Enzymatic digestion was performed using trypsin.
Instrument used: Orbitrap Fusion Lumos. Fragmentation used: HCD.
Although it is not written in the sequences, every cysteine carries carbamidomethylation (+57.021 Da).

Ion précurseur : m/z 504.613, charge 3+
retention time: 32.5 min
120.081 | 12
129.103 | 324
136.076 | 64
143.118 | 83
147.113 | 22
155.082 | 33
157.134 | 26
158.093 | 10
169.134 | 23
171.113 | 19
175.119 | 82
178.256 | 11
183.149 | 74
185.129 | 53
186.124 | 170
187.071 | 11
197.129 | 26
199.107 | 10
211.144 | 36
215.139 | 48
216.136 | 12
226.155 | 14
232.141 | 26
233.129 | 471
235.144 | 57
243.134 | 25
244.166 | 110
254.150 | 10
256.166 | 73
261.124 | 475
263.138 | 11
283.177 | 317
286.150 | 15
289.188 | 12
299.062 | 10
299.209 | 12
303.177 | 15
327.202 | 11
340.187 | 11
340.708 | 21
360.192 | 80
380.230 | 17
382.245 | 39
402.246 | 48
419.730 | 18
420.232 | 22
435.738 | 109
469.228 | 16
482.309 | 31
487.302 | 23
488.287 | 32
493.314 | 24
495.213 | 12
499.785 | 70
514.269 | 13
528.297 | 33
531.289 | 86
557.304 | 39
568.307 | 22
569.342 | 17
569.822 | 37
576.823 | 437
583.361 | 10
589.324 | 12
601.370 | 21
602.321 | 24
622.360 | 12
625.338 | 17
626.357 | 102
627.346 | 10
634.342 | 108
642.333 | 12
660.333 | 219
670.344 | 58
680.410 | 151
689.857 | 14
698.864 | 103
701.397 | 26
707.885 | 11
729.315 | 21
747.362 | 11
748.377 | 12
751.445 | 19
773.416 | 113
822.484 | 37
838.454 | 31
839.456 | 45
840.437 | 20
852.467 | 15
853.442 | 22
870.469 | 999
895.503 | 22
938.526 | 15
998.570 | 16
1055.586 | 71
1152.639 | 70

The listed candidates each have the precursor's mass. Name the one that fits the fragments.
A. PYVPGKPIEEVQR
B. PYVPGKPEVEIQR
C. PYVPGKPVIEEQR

Pick A, PYVPGKPIEEVQR. Matched fragment ions of the b and y series: 19 for A, 16 for B and 16 for C.

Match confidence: almost certain
Annotated peaks: imm(Y) = 136.076, internal PG = 155.082, y1-NH3 = 158.093, internal VP-CO = 169.134, y1 = 175.119, internal PI-CO = 183.149, internal GK = 186.124, internal VP = 197.129, internal PI = 211.144, internal IE-CO = 215.139, internal KP = 226.155, a2 = 233.129, internal YV-CO = 235.144, internal IE = 243.134, internal VPG = 254.150, b2 = 261.124, internal YV = 263.138, internal PGK = 283.177, y2-NH3 = 286.150, y2 = 303.177, internal PIE = 340.187, b3 = 360.192, internal PGKP = 380.230, internal VPGK = 382.245, y3 = 402.246, y7^2 = 435.738, internal PIEE = 469.228, internal PGKPI = 493.314, y8^2 = 499.785, b5 = 514.269, y9^2 = 528.297, y4 = 531.289, y10-NH3^2 = 568.307, y10^2 = 576.823, internal PGKPIE = 622.360, b6-NH3 = 625.338, y11^2 = 626.357, y5 = 660.333, y12^2 = 707.885, y6 = 773.416, y7-H2O = 852.467, y7-NH3 = 853.442, y7 = 870.469, y8 = 998.570, y9 = 1055.586, y10 = 1152.639